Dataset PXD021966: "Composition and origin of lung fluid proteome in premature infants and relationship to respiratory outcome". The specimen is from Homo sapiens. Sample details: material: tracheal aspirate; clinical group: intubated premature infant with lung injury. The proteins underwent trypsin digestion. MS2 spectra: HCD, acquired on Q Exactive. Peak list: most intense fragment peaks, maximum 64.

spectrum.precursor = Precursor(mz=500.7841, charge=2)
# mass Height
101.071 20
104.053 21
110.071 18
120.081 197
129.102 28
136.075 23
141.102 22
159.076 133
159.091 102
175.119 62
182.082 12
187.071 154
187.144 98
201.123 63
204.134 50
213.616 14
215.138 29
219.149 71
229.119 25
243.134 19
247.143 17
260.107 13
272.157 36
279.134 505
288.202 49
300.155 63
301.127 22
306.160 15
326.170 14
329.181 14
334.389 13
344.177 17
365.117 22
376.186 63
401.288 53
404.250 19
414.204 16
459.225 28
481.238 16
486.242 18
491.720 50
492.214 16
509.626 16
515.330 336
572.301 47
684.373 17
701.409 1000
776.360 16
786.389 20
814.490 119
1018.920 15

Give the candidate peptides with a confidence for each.
DAIWNLLR
Certainty: high

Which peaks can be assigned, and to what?
175.119 (y1), 288.202 (y2), 401.288 (y3), 515.330 (y4), 701.409 (y5), 814.490 (y6), 187.071 (b2), 300.155 (b3), 159.076 (a2), 272.157 (a3), 301.127 (internal WN), 159.091 (immonium W)

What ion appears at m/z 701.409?
The signal at m/z 701.409 is annotated y5: the last 5 residues (WNLLR), charge 1+.

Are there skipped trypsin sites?
No missed cleavages.

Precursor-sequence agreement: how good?
By calculation the m/z is 500.7824, which means an error of +3.5 ppm.

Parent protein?
Lactotransferrin (LTF, P02788), residues 284 to 291.